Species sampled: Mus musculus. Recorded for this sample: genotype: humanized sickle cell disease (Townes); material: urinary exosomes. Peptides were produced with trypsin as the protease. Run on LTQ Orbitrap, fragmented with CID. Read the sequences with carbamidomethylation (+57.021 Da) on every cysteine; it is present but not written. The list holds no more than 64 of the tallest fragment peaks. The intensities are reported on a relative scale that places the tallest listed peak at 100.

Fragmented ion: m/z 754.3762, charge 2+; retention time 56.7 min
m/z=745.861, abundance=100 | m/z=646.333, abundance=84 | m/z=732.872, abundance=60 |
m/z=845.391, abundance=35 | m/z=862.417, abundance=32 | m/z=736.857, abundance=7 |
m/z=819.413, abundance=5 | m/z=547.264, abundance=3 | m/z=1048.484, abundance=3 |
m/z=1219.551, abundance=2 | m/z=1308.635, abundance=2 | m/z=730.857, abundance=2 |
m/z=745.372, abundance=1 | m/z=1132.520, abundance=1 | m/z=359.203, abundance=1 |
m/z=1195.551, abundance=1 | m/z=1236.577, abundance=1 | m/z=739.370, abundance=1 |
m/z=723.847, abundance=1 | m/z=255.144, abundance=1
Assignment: (carb)-RLFWTDVGMSPR
Assignment confidence: 85%
Competing matches: n/a
Chemical formula: C67H102N20O18S
Precursor error: -1.5 ppm
Intensity explained: 78%
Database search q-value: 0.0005
Measured neutral mass: 1506.738 Da
Stretches of unproven order: W4-D6, G8-M9, P11-R12
Marked peaks: y3 (359.20); y5 (547.26); y6 (646.33); y9 (1048.48); y10 (1195.55); y11 (1308.64); b6 (862.42); b10 (1236.58); y2-NH3 (255.14); b6-NH3 (845.39); b9-NH3 (1132.52); b10-NH3 (1219.55); prec-H2O(2+) (745.37); prec-NH3(2+) (745.86)